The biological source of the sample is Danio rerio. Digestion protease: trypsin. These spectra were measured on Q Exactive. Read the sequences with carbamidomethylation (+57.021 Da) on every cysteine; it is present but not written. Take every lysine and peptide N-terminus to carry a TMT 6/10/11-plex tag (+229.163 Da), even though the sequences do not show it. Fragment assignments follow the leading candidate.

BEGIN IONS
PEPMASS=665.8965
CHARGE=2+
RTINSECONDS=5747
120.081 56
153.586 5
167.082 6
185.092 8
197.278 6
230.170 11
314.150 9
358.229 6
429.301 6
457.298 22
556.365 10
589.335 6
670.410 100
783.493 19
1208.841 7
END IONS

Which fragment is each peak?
{"b4": 670.410, "Imm-F": 120.081, "b2": 457.298, "b5": 783.493, "cleaved tag": 230.170, "b3": 556.365, "int. PS": 185.092, "int. PS-H2O": 167.082, "b1": 358.229, "a2": 429.301}

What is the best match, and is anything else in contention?
QVVNIPSFVV - 99%

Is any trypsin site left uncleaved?
No missed cleavages.

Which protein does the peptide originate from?
Small ribosomal subunit protein uS4 (rps9, Q6P5M3), residues 140 to 149.

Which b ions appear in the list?
b1, b2, b3, b4 and b5.